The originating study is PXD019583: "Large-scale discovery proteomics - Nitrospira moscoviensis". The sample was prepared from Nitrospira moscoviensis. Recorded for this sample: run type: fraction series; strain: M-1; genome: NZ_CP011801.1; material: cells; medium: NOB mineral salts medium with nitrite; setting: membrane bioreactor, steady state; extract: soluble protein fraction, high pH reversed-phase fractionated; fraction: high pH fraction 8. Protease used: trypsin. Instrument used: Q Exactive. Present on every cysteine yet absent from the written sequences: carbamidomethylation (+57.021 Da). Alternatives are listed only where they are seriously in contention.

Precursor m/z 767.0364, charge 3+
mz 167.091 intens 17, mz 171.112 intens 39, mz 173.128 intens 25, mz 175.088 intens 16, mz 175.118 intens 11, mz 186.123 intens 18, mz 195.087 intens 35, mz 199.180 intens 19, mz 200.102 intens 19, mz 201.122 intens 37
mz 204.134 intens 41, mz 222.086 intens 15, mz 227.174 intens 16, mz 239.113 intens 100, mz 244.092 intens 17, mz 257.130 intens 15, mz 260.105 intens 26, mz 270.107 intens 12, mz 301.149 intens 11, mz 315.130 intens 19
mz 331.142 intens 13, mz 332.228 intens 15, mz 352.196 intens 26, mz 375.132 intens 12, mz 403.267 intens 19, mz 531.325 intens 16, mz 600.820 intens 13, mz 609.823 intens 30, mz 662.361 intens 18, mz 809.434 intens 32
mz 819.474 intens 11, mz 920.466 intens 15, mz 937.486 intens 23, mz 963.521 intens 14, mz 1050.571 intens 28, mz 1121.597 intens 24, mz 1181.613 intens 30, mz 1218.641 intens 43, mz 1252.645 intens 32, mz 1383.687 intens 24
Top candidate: VAMQDATAQMAMLQFMQAGKK
Match probability: 98%
Modifications: none | Mass error: -5.2 ppm | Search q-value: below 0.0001 | Source protein: Aconitate hydratase A (acnA, A0A0K2G845) | Protein positions: 61-81 | Observed mass: 2298.087 Da
Matched peaks:
m/z 171.112: b2
m/z 301.149: internal TAQ
m/z 315.130: internal QDA
m/z 331.142: internal AMQ
m/z 332.228: y3
m/z 375.132: internal MQD
m/z 403.267: y4
m/z 531.325: y5
m/z 662.361: y6
m/z 809.434: y7
m/z 920.466: y8-NH3
m/z 937.486: y8
m/z 1050.571: y9
m/z 1181.613: y10
m/z 1252.645: y11
m/z 1383.687: y12